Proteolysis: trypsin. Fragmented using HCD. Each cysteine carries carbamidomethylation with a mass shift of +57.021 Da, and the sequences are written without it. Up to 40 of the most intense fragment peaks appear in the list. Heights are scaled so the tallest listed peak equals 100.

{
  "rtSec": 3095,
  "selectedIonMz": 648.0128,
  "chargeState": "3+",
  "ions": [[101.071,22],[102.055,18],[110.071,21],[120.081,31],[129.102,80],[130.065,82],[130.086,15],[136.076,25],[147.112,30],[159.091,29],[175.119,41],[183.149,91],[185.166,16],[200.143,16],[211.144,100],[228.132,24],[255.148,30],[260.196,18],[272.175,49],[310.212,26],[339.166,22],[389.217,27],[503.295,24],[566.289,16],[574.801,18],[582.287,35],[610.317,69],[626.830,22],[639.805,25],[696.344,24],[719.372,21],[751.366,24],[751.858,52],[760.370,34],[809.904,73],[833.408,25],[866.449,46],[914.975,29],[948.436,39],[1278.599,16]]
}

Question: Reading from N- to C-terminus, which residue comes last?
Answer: R, that is, arginine.

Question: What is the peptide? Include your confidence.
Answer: IPLVQLDSKDNSESQLR
Probability: 0.99
Alternatives: none close

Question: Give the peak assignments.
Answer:
101.071  immonium Q
102.055  immonium E
175.119  y1
183.149  a2
211.144  b2
228.132  internal VQ
310.212  internal PLV
503.295  y4
582.287  y10(2+)
610.317  y16(3+)
639.805  y11(2+)
696.344  y12(2+)
719.372  y6
751.366  y13-18(2+)
751.858  y13-17(2+)
760.370  y13(2+)
809.904  y14(2+)
833.408  y7
866.449  y15(2+)
914.975  y16(2+)
948.436  y8
1278.599  y11